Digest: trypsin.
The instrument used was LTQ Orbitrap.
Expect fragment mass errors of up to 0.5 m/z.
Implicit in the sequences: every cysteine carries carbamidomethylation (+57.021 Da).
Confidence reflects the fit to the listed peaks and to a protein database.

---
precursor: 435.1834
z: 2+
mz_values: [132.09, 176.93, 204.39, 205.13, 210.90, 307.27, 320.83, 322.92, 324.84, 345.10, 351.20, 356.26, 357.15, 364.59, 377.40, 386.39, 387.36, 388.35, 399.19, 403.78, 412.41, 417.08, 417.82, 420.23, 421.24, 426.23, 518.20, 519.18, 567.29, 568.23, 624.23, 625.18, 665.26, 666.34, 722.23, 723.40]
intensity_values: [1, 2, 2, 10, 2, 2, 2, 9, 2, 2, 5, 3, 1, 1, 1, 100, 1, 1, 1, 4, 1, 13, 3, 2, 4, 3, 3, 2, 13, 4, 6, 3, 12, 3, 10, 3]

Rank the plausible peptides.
{"FGFS[Phospho]FGK": "very high"}

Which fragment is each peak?
m/z 386.39: parent-98^2
m/z 567.29: y5-98
m/z 665.26: y5
m/z 722.23: y6
m/z 205.13: b2
m/z 624.23: y6-98
m/z 351.20: y3
m/z 568.23: b5-98
m/z 421.24: b4-98
m/z 426.23: parent-18^2
m/z 518.20: y4
m/z 519.18: b4
m/z 420.23: y4-98